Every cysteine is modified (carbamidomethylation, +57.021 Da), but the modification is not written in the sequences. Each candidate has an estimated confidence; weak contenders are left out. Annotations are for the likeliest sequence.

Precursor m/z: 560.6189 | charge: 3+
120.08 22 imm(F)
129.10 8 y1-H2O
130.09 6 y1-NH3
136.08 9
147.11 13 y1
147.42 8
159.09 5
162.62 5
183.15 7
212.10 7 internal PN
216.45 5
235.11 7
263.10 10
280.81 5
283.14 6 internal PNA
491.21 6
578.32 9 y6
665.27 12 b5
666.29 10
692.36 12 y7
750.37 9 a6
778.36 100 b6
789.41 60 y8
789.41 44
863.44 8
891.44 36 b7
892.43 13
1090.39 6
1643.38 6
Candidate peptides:
- DMDRFLIPNASTATK: probable
Modifications: none; Chemical formula: C72H118N20O24S; Calculated mass: 1678.8349 Da; Bonds covered: 6 of 14; Precursor neutral mass: 1678.835 Da; Residues the ladder does not order: D1-F5, A10-T14

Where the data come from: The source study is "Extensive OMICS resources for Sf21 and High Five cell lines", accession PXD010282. Species in the dataset: Spodoptera frugiperda and Trichoplusia ni. Sample conditions: strain: High Five; material: cells; extract: tryptic peptides, high pH reversed-phase prefractionated; method: MaxQuant Andromeda peak list, HCD FTMS. Proteolytic enzyme: trypsin. Fragment peaks have been charge-reduced to 1+ wherever their charge could be determined.